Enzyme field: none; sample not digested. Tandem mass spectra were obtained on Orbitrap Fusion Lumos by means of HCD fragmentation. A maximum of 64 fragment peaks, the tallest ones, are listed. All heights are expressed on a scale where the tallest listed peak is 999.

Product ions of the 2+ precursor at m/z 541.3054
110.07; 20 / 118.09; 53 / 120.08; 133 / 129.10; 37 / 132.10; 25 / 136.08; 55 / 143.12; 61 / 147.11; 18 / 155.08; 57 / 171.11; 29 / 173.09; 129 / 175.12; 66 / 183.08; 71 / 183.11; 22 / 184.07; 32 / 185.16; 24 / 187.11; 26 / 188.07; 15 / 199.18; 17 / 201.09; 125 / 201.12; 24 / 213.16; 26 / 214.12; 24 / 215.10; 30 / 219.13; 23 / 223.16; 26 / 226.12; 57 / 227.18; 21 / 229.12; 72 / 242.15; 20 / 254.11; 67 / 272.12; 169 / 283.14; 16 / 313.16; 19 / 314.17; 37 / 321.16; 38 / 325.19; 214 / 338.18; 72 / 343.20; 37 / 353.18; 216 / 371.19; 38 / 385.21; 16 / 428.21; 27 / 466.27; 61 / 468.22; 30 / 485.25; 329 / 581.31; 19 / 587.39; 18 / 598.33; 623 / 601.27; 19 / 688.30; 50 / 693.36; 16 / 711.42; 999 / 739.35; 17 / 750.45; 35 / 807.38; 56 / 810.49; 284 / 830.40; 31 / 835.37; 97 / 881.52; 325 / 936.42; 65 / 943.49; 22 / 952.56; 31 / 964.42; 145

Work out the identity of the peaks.
- y1, 175.12
- y2, 338.18
- y3, 485.25
- y4, 598.33
- y5, 711.42
- y6, 810.49
- y7, 881.52
- y8, 952.56
- b2, 201.09
- b3, 272.12
- b4, 371.19
- y2-NH3, 321.16
- y3-NH3, 468.22
- y4-NH3, 581.31
- b2-H2O, 183.08
- b3-H2O, 254.11
- b4-H2O, 353.18
- b5-H2O, 466.27
- a2, 173.09
- a4, 343.20
- int(AV-CO), 143.12
- int(AV), 171.11
- int(VL-CO), 185.16
- int(LL-CO), 199.18
- int(VL), 213.16
- int(LL), 227.18
- int(AAV), 242.15
- immonium F, 120.08
- immonium Y, 136.08

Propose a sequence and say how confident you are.
EAAVLLFYR, 99%

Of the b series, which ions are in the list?
b2, b3 and b4.